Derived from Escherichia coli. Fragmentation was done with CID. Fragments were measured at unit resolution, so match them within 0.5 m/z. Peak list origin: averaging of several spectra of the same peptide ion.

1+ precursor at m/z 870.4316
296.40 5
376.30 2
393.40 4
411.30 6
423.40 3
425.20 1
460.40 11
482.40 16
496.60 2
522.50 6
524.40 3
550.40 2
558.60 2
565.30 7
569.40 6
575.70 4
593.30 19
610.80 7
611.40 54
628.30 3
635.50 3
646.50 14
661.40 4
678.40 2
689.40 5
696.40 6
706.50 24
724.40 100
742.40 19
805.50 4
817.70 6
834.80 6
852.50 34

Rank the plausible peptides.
{"SHADAELK": 0.99}

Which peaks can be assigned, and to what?
460.40  y4
482.40  b5
593.30  b6-H2O
611.40  b6
646.50  y6
706.50  b7-H2O
724.40  b7
852.50  precursor-H2O

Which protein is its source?
3'(2'),5'-bisphosphate nucleotidase CysQ (cysQ, P22255), residues 157 to 164.

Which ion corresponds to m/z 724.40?
m/z 724.40 is b7: the first 7 residues (SHADAEL), charge 1+.

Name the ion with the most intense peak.
m/z 724.40 is identified as b7, representing the first 7 residues (SHADAEL), charge 1+.

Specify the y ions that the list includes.
y4 and y6.